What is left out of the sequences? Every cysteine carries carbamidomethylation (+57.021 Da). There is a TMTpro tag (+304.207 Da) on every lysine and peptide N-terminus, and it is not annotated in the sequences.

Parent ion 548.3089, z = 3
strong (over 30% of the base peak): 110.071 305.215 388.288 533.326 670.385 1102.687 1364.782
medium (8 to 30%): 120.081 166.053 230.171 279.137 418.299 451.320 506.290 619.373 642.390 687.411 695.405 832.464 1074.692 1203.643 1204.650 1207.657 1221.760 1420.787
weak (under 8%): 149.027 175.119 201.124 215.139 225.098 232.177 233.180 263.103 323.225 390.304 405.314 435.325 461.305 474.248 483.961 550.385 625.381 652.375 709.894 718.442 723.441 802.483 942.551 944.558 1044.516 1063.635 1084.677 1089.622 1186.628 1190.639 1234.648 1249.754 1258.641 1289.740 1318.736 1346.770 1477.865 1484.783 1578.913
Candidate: LDHKFDLM[+15.9949] (0.99)
Calculated monoisotopic mass: 1641.9046 Da | Explained intensity: 65% | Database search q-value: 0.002 | Neutral mass: 1641.905 Da | Termini: one end was not made by the enzyme | Stretches of unproven order: none
What each peak is: 110.071: imm. H | 120.081: imm. F | 166.053: y1 | 215.139: y2-CH4SO | 263.103: int(FD) | 279.137: y2 | 305.215: intact tag | 390.304: a1 | 418.299: b1 | 533.326: b2 | 625.381: b5²⁺ | 642.390: a3 | 652.375: b3-H2O | 670.385: b3 | 695.405: int(KFD) | 832.464: int(DHKF) | 1074.692: a4 | 1084.677: b4-H2O | 1102.687: b4 | 1221.760: a5 | 1249.754: b5 | 1346.770: b6-H2O | 1364.782: b6 | 1477.865: b7

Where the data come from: Organism of origin: Rattus norvegicus. Experimental condition: material: hippocampus; time: aged (70 weeks old at start); tmt mix: ethanol gavage and water gavage rats; fraction: 6. Digestion of the proteins employed trypsin. Acquired on Q Exactive HF.